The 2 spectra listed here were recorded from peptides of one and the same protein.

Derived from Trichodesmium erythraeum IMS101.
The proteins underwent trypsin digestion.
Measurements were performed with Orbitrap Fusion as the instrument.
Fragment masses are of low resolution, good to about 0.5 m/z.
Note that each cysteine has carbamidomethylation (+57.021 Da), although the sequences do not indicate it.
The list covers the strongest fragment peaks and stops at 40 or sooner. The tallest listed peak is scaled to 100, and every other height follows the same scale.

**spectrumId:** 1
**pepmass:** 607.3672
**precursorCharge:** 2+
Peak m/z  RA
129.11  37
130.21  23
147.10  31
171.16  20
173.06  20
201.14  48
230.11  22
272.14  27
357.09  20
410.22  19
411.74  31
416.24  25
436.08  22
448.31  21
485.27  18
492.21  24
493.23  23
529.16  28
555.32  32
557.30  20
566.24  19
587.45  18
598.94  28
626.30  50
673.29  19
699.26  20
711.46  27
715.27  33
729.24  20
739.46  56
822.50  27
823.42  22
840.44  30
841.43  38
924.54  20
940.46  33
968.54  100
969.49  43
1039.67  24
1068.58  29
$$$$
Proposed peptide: RAVVEALTQVK
Reliability: 0.99
Also possible: none
Fragment matches:
* 968.54 = b9
* 739.46 = b7
* 626.30 = b6
* 969.49 = b9 13C
* 129.11 = a1
* 555.32 = b5
* 147.10 = y1
* 840.44 = b8
* 822.50 = b8-H2O
* 711.46 = a7
* 1039.67 = y10-H2O or a10

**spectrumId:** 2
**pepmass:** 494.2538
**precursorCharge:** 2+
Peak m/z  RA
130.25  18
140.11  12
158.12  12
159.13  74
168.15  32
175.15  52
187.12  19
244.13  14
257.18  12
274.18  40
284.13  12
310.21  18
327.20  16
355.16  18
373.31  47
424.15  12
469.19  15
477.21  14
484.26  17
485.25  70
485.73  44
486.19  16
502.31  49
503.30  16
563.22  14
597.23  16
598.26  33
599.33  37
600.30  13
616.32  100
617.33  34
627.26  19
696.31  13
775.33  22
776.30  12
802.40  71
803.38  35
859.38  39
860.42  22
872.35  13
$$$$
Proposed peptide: QGWNEVVR
Reliability: 0.99
Also possible: none
Fragment matches:
* 616.32 = y5
* 159.13 = Imm-W
* 802.40 = y6
* 485.25 = precursor-H2O^2
* 175.15 = y1
* 502.31 = y4
* 373.31 = y3
* 274.18 = y2
* 859.38 = y7
* 803.38 = y6 13C
* 617.33 = y5 13C
* 598.26 = b5-NH3
* 168.15 = b2-H2O
* 860.42 = y7 13C
* 355.16 = b3-NH3
* 484.26 = y4-H2O
* 597.23 = b5-H2O
* 503.30 = y4 13C
* 469.19 = b4-NH3
* 696.31 = b6-H2O
* 158.12 = a2 or y1-NH3
* 257.18 = y2-NH3

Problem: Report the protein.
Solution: Aminopeptidase N (Tery_0295, Q119P9).

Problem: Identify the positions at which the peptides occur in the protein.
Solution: RAVVEALTQVK (636-646), QGWNEVVR (706-713).

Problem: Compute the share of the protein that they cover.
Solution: 2% of the sequence (19 out of 866 residues).